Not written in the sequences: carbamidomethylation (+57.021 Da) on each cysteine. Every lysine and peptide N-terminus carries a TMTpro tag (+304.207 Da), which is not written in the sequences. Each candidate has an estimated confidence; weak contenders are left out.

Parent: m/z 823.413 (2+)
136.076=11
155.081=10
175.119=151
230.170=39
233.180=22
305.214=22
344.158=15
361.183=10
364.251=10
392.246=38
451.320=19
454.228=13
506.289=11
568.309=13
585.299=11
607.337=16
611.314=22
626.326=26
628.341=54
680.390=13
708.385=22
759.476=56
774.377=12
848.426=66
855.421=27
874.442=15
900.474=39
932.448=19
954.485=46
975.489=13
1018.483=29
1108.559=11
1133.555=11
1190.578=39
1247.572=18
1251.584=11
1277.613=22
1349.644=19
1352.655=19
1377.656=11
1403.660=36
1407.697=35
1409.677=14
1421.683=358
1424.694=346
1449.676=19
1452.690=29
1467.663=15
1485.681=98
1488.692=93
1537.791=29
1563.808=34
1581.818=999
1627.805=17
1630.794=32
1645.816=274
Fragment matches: 1645.816 precursor; 175.119 y1; 628.341 y6; 954.485 b7-CH4SO; 1190.578 y12-CH4SO; 392.246 b1; 1018.483 b7; 855.421 b6; 305.214 tag ion; 708.385 b5; 611.314 y6-NH3; 607.337 b4; 344.158 y3-NH3; 874.442 y8-CH4SO; 680.390 a5; 975.489 y9-CH4SO; 774.377 y7-NH3; 1133.555 y11-CH4SO; 136.076 imm Y; 1108.559 b9-CH4SO; 506.289 b3; 364.251 a1; 361.183 y3
Peptide call: SGGTTM[Oxidation]YPGIADR
Probability: 90%
Not ruled out: n/a
PTMs: oxidation on M6
Molecular formula: C63[13C]7H113N17[15N]2O24S
Monoisotopic mass: 1644.8102 Da
Explained intensity: 25%
Precursor neutral mass: 1644.811 Da
Order not shown by the fragments: P8-I10, A11-D12

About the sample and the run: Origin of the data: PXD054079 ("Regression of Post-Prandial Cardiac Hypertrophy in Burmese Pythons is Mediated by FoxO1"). Biological source: Python bivittatus. Sample details: material: heart ventricle tissue; mixed: pooled feeding timepoints (TMT multiplex). Proteolysis: trypsin. Instrument = Q Exactive HF-X. Where isotope peaks gave a fragment's charge, it was converted to its singly charged m/z.